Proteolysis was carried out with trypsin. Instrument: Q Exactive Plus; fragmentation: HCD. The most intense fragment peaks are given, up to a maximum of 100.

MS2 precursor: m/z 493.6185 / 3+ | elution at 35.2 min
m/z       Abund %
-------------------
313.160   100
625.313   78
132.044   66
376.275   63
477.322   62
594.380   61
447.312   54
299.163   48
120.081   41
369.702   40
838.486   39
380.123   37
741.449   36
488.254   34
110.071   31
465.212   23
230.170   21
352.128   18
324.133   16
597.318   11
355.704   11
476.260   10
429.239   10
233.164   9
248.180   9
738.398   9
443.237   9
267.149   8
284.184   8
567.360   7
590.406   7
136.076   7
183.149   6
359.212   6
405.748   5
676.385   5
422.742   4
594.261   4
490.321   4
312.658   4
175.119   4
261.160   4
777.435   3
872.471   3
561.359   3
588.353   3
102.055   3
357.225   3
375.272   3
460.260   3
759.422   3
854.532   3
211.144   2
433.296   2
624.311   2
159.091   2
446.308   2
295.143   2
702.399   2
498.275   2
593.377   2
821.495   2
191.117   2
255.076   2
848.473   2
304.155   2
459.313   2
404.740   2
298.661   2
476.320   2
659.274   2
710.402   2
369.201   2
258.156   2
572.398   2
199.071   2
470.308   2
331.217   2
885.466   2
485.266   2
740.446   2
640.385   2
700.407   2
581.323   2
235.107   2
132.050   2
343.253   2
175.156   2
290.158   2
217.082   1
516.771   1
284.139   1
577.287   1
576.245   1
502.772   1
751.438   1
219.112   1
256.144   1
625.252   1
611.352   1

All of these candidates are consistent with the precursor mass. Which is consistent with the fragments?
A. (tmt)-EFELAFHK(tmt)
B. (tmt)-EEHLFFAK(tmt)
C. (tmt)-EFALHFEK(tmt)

The peptide is (tmt)-EEHLFFAK(tmt) (B). In terms of matched b and y ions, the counts are 2 for A, 14 for B and 2 for C.

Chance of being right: 0.99
Peak annotations: 102.055 = imm(E), 110.071 = imm(H), 120.081 = imm(F), 191.117 = internal-FA-28, 219.112 = internal-FA, 230.170 = whole tag, 233.164 = internal-LF-28, 261.160 = internal-LF, 267.149 = internal-FF-28, 295.143 = internal-FF, 304.155 = b3-18^2, 313.160 = b3^2, 331.217 = a1, 359.212 = b1, 369.702 = b4^2, 376.275 = y1, 443.237 = b5^2, 447.312 = y2, 460.260 = a2, 488.254 = b2, 516.771 = b6^2, 594.380 = y3, 597.318 = a3, 625.313 = b3, 710.402 = a4, 738.398 = b4, 741.449 = y4, 854.532 = y5, 885.466 = b5